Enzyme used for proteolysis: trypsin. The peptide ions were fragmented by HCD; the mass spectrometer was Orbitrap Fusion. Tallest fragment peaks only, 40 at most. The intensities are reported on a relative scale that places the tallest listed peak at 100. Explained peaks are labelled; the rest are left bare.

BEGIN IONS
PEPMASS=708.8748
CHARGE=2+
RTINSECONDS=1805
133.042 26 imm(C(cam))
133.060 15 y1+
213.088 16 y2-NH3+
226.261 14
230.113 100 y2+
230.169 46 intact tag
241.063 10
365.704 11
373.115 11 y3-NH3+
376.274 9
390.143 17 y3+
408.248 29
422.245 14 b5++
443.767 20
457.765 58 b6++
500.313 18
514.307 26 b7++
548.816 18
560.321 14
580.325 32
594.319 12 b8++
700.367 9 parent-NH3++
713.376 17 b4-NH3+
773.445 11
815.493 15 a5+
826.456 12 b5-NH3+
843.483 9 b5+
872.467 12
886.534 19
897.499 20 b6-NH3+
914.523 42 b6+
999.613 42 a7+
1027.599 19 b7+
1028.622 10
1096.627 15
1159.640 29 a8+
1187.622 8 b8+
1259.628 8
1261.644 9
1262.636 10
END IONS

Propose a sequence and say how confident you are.
[+229.1629]-DRTQIAIC[+57.0215]PN (almost certain)

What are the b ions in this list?
b5, b6, b7 and b8.

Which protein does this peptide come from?
Actin-related protein 2/3 complex subunit 1B (ARPC1B, O15143), residues 19 to 28.